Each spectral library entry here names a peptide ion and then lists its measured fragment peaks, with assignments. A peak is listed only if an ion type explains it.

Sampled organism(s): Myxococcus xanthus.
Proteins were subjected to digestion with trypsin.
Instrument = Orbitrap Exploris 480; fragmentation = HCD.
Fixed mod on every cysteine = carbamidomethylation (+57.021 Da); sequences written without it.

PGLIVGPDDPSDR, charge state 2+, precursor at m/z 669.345
268.165	84	b3
353.256	53	a4
381.249	51	b4
474.230	66	y4
480.318	17	b5
583.300	10	y11-H2O^2
589.257	9	y5
801.331	34	y7
858.357	100	y8
864.442	10	b9
943.483	32	b10-H2O
957.426	77	y9
1070.509	21	y10
Confidence: fairly confident